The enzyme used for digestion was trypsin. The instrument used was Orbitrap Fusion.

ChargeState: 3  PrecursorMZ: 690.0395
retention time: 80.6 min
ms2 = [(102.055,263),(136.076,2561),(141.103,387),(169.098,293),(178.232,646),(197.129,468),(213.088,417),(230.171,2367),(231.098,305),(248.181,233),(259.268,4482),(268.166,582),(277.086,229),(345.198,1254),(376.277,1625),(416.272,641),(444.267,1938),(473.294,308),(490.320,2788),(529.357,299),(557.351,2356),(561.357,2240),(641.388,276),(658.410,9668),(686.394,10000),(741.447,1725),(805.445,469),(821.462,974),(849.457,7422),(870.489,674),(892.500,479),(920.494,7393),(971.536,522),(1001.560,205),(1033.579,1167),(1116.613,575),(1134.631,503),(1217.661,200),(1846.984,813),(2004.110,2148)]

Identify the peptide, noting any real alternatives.
[+229.1629]-DVIEYALTEM[+15.9949]PANK[+229.1629] - 99%

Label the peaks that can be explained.
* 686.39 = b4
* 658.41 = y4
* 849.46 = b5
* 920.49 = b6
* 490.32 = y2
* 136.08 = imm Y
* 230.17 = cleaved tag
* 557.35 = b3
* 561.36 = y3
* 444.27 = b2
* 741.45 = y5-CH4SO
* 376.28 = y1
* 345.20 = b1
* 1033.58 = b7
* 821.46 = a5
* 870.49 = y6-CH4SO
* 416.27 = a2
* 1116.61 = b8-H2O
* 971.54 = y7-CH4SO
* 1134.63 = b8
* 892.50 = a6
* 805.45 = y5
* 213.09 = internal-TE-H2O
* 141.10 = internal-PA-CO
* 473.29 = y2-NH3
* 231.10 = internal-TE
* 529.36 = a3
* 169.10 = internal-PA
* 641.39 = y4-NH3
* 102.06 = imm E
* 277.09 = internal-EM[+15.9949]

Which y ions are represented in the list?
y1, y2, y3, y4 and y5.

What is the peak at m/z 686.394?
What appears at m/z 686.394 is b4, namely the first 4 residues (DVIE), charge 1+.

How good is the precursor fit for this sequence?
The calculated m/z comes out at 690.0394, for an error of +0.1 ppm.

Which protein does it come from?
Cortical fragment-lytic enzyme (sleL, P37531), residues 302 to 315 (not unique: other genes encoding it, 1).